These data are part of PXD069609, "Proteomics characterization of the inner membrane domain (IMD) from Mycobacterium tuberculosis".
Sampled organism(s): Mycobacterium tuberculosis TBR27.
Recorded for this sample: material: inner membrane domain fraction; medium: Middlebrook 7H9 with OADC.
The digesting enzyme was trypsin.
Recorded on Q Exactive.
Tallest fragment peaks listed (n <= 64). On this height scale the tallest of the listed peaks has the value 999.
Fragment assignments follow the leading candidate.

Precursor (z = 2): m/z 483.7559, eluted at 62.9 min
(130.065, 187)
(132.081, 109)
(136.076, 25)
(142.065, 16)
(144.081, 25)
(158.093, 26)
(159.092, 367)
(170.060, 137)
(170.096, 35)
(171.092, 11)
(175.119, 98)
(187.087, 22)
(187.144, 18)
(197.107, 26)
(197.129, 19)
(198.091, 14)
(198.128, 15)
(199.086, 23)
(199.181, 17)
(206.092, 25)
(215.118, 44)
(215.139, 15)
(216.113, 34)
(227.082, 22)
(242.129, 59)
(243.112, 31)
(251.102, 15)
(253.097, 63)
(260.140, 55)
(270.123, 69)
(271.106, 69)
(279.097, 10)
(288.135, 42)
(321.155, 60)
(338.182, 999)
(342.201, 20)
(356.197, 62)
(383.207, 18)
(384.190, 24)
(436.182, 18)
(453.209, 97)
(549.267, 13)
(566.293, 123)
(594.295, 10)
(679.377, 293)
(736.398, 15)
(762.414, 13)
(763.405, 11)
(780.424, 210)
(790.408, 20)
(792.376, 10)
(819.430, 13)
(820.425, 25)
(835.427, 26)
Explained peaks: 175.12 (y1 +R), 338.18 (y2 +Y), 453.21 (y3 +D), 566.29 (y4 +L), 679.38 (y5 +L), 780.42 (y6 +T), 288.14 (b2 +WT), 158.09 (y1-NH3), 321.16 (y2-NH3), 436.18 (y3-NH3), 549.27 (y4-NH3), 762.41 (y6-H2O), 763.41 (y6-NH3), 270.12 (b2-H2O), 383.21 (b3-H2O), 260.14 (a2), 187.14 (TL-CO internal), 197.13 (TL-H2O internal), 215.14 (TL internal), 251.10 (DY-CO internal), 279.10 (DY internal), 342.20 (LLD internal), 136.08 (Y immonium), 159.09 (W immonium)
Likeliest peptide: WTLLDYR (high, 99%)
Modifications: none
Formula: C46H67N11O12
Organism: Mycobacterium tuberculosis